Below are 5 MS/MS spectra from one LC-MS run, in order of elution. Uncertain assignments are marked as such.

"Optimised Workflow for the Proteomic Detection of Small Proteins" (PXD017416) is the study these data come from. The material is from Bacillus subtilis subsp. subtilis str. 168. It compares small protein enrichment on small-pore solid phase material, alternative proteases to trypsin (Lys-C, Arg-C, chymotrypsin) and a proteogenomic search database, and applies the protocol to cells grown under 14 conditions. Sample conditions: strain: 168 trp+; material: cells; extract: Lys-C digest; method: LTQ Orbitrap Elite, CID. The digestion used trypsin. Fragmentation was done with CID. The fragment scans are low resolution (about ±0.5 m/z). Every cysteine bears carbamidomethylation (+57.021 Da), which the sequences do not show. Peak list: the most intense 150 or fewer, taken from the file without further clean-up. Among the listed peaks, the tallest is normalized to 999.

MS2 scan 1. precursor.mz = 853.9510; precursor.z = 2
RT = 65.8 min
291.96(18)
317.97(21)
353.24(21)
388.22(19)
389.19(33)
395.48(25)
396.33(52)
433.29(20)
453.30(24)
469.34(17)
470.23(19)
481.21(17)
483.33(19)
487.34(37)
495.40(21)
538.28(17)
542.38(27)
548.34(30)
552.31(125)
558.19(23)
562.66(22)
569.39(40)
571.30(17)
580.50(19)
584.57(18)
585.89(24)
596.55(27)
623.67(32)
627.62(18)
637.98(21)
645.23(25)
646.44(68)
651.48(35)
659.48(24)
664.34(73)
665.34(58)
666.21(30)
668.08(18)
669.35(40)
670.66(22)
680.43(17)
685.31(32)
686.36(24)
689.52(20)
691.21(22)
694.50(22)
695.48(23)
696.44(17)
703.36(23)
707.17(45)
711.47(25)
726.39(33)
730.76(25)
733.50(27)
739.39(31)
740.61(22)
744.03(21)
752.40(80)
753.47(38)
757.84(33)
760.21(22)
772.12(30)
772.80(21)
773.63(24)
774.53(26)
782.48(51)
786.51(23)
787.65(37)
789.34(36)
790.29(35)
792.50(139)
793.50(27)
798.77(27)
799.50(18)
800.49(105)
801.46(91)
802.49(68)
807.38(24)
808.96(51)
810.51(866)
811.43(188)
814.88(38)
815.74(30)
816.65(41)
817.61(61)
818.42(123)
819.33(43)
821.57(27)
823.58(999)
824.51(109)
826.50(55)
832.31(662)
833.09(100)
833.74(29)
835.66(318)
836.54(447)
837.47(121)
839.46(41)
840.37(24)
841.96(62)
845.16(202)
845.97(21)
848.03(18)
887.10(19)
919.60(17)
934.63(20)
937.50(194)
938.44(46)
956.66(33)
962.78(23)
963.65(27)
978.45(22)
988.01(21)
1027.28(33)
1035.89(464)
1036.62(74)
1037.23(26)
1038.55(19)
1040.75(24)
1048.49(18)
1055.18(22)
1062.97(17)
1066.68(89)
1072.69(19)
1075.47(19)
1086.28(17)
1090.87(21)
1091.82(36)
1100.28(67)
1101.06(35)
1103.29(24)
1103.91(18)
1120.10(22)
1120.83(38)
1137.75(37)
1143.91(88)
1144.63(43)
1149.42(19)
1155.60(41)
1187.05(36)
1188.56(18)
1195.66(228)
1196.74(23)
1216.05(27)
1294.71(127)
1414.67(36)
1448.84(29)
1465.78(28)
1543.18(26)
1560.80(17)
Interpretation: QIK[+43.0058]VEEGQTVYIEK
Match probability: 60%
Competing matches: [+43.0058]-QIKVEEGQTVYIEK (30%)
Observed mass: 1705.887 Da
Fragment matches for the first candidate: 810.51 (b7-NH3), 1195.66 (y10), 845.16 (p-H2O^2), 937.50 (y8), 811.43 (b7-NH3 13C), 1294.71 (y11), 552.31 (y4), 1066.68 (y9), 396.33 (b3-NH3), 1155.60 (b10), 651.48 (y5), 389.19 (y3), 1465.78 (y12), 1196.74 (y10 13C), 495.40 (b4-NH3), 1038.55 (b9-H2O)

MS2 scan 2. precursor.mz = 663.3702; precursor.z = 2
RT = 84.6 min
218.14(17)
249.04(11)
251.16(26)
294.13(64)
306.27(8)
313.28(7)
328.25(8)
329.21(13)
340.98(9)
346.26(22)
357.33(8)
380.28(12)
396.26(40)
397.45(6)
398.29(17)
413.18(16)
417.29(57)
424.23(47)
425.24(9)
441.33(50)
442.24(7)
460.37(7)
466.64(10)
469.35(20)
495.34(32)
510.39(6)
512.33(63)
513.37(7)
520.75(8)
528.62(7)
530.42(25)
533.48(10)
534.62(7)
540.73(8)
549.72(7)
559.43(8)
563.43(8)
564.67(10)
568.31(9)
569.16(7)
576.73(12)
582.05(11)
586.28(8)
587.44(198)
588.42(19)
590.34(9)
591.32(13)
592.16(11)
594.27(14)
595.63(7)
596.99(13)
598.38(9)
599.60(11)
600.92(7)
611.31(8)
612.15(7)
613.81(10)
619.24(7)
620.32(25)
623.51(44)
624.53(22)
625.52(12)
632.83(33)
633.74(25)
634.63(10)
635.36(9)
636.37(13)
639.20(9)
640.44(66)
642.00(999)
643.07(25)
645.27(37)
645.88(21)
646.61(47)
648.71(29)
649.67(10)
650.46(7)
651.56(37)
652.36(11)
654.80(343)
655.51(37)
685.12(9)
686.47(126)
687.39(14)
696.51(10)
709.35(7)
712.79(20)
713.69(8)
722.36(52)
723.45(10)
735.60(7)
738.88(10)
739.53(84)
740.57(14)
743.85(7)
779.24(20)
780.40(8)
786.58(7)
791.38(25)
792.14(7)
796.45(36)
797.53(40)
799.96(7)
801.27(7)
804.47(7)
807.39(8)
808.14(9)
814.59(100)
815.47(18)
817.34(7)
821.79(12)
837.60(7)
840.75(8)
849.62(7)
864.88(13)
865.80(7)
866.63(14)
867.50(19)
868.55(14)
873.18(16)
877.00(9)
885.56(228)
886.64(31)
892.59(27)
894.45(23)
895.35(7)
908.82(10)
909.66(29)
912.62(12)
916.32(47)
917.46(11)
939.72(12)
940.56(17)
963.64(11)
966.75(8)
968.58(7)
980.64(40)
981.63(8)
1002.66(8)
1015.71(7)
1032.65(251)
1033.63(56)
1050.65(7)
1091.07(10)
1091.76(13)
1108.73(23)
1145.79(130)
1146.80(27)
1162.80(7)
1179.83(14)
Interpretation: [+43.0058]-HLFAQVGLAQAK
Match probability: 85%
Precursor error: +0.5 ppm
Matched intensity: 47%
Observed mass: 1324.726 Da
Residues the ladder does not order: A11-K12
Fragment matches: 654.80 (p-H2O^2), 1032.65 (y10), 885.56 (y9), 587.44 (y6), 1145.79 (y11), 686.47 (y7), 814.59 (y8), 739.53 (b6), 640.44 (b5), 512.33 (b4), 417.29 (y4), 1033.63 (y10 13C), 722.36 (b6-NH3), 441.33 (b3), 623.51 (b5-NH3), 980.64 (b9), 797.53 (y8-NH3), 796.45 (b7), 495.34 (b4-NH3), 886.64 (y9 13C), 909.66 (b8), 1146.80 (y11 13C), 892.59 (b8-NH3), 530.42 (y5), 1108.73 (b10), 346.26 (y3), 624.53 (b5-NH3 13C), 588.42 (y6 13C), 815.47 (y8 13C), 740.57 (b6 13C), 687.39 (y7 13C), 723.45 (b6-NH3 13C), 981.63 (b9 13C), 513.37 (b4 13C), 442.24 (b3 13C)

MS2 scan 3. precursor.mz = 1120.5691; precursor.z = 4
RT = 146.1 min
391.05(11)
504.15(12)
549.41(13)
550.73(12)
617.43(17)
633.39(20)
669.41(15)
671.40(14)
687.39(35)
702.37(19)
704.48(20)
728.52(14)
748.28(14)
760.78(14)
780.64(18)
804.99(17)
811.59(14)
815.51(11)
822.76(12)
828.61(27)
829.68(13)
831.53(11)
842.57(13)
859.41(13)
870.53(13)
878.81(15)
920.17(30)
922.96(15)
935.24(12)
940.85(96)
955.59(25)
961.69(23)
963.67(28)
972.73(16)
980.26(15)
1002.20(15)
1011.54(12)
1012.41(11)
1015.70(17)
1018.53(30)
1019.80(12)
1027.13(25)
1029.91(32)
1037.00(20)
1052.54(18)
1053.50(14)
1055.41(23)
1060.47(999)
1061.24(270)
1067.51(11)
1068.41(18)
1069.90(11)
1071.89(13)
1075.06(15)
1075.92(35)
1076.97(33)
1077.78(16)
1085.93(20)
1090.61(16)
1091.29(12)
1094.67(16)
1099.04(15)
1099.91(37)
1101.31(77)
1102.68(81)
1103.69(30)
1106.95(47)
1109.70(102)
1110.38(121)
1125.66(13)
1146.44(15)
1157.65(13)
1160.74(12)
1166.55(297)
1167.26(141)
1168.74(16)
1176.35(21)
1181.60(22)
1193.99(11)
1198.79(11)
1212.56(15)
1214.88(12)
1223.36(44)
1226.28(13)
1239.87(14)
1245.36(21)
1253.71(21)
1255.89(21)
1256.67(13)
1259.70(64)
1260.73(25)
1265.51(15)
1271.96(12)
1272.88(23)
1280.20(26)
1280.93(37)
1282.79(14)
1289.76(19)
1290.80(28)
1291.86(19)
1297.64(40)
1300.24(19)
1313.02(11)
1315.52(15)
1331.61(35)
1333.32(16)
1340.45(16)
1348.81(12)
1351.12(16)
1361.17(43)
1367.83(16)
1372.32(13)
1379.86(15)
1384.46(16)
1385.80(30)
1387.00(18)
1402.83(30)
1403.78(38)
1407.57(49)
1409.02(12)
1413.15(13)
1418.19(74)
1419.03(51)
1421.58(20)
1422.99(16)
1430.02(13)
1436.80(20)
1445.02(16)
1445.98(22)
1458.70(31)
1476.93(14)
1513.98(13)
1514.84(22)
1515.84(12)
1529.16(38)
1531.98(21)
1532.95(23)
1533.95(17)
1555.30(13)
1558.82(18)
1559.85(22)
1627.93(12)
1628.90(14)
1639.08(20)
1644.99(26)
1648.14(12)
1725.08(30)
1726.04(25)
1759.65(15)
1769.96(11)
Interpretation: LFNDTITNQELLELDCDILVPAAIEN[+0.9840]QITEENAHNIRAK
Match probability: 50%
Competing matches: LFNDTITNQELLELDCDILVPAAIENQITEENAHNIRAK isolated at M+1 (15%); LFNDTITNQELLELDCDILVPAAIENQ[+0.9840]ITEENAHNIRAK (15%); LFNDTITNQELLELDCDILVPAAIENQITEENAHN[+0.9840]IRAK (5%)
Observed mass: 4478.247 Da
Fragment matches for the first candidate: 1060.47 (y19^2), 1166.55 (y21^2), 1110.38 (y20^2), 940.85 (y16^2), 1418.19 (y25^2), 1223.36 (y22^2), 1280.93 (y23^2), 687.39 (b6-NH3), 1402.83 (b12), 1644.99 (b14), 1181.60 (y10), 1176.35 (b10), 704.48 (b6)

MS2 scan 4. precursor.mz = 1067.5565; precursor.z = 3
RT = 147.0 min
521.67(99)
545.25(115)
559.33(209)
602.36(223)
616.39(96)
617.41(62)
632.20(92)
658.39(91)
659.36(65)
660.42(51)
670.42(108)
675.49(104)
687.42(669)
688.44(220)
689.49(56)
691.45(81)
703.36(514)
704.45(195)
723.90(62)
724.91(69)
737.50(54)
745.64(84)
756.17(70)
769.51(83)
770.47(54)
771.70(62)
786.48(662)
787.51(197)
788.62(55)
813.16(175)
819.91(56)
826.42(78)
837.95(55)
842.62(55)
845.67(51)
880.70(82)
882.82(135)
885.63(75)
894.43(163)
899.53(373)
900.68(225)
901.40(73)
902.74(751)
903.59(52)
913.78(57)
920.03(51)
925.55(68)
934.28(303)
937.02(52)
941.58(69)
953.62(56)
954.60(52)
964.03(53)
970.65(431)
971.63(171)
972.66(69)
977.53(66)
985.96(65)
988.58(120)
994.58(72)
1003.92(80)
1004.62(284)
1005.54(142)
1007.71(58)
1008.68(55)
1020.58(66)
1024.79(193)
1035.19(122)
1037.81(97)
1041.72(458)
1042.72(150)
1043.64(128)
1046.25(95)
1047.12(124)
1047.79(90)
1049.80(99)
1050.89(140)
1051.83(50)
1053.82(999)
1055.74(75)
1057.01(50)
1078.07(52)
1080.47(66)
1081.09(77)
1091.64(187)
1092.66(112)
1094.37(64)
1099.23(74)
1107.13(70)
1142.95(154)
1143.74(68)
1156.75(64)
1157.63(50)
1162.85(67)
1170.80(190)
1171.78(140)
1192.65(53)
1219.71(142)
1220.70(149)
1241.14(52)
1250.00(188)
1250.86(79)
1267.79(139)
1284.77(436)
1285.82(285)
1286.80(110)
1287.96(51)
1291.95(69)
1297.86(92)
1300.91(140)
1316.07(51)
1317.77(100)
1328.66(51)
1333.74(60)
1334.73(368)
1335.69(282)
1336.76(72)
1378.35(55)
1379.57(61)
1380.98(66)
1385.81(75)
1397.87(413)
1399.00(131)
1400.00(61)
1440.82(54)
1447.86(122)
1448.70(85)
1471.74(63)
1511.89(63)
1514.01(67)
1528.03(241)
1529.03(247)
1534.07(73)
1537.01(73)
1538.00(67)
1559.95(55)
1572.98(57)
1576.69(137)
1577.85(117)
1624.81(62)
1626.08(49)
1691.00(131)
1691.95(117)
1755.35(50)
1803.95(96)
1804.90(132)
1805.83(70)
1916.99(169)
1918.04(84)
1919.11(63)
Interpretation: [+43.0058]-SIAMRTPGFSGADLENLLNEAALVAARQNK
Match probability: 60%
Observed mass: 3199.648 Da
Fragment matches: 902.74 (b17^2), 687.42 (y6), 786.48 (y7), 703.36 (b6), 1041.72 (y10), 1284.77 (y12), 970.65 (y9), 1397.87 (y13), 899.53 (y8), 1334.73 (b13), 934.28 (y17^2), 1285.82 (y12 13C), 1004.62 (b9), 1335.69 (b13 13C), 1528.03 (b29^2), 900.68 (y8 13C), 602.36 (b5), 688.44 (y6 13C), 787.51 (y7 13C), 704.45 (b6 13C), 1170.80 (y11), 1250.00 (y24^2), 1091.64 (b10), 813.16 (y15^2), 971.63 (y9 13C), 1916.99 (b18), 1042.72 (y10 13C), 1219.71 (b12), 1005.54 (b9 13C), 1171.78 (y11 13C), 1267.79 (y12-NH3), 1576.69 (b15), 1804.90 (b17 13C), 1399.00 (y13 13C), 1447.86 (b14), 1577.85 (b15 13C), 545.25 (y4), 1092.66 (b10 13C), 670.42 (y6-NH3), 1803.95 (b17), 616.39 (y5), 1448.70 (b14 13C), 1918.04 (b18 13C), 769.51 (y7-NH3), 1055.74 (y20^2), 1099.23 (y21^2), 953.62 (y9-NH3), 1378.35 (y26^2), 770.47 (y7-NH3 13C)

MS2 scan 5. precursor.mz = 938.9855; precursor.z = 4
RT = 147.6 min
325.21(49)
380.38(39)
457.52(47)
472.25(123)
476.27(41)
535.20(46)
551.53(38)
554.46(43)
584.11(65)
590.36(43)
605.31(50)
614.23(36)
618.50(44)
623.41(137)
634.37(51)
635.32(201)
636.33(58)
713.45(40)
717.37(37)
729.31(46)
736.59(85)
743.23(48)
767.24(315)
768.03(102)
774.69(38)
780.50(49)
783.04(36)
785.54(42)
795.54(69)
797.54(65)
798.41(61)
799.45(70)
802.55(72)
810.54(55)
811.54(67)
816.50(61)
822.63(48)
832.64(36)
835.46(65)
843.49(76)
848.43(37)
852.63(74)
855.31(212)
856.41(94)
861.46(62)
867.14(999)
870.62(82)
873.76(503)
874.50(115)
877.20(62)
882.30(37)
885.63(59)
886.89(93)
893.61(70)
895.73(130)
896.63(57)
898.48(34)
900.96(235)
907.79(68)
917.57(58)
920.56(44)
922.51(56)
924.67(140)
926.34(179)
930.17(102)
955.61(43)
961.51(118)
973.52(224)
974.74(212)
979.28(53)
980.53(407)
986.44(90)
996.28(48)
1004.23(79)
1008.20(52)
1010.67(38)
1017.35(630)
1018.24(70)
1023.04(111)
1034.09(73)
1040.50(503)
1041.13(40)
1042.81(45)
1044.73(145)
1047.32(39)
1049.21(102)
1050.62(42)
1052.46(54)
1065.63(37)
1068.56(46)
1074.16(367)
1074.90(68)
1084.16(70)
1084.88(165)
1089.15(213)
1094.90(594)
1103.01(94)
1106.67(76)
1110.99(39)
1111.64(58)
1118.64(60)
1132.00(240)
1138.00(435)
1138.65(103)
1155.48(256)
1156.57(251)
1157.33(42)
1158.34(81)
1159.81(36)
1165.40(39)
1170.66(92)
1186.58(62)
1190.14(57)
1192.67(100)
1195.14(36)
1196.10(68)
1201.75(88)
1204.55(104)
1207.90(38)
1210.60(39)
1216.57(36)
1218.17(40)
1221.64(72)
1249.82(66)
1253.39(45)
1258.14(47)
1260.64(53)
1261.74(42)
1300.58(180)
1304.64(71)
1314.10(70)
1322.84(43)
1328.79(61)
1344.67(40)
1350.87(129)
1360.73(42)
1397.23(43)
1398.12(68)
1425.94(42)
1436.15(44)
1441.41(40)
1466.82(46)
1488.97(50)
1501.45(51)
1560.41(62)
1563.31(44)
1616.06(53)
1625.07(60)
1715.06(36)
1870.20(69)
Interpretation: [+43.0058]-VTVEYYGAQTPLNQLSSINVPEARMLVITPYDK
Match probability: 85%
Precursor error: -0.1 ppm
Matched intensity: 38%
Observed mass: 3751.913 Da
Residues the ladder does not order: V3-E4, Y6-G7, Q9-T10, P11-N13, Q14-L15, N19-V20, P21-L26, V27-I28, T29-K33
Fragment matches: 867.14 (y23^3), 1017.35 (y18^2), 1094.90 (y29^3), 873.76 (y15^2), 1040.50 (y28^3), 1138.00 (y20^2), 767.24 (y13^2), 1155.48 (b10), 973.52 (y17^2), 855.31 (b7), 635.32 (b5), 926.34 (b8), 623.41 (y5), 472.25 (b4), 1204.55 (y32^3), 930.17 (y16^2), 856.41 (b7 13C), 1170.66 (y31^3), 835.46 (y7), 636.33 (b5 13C), 1110.99 (b20^2)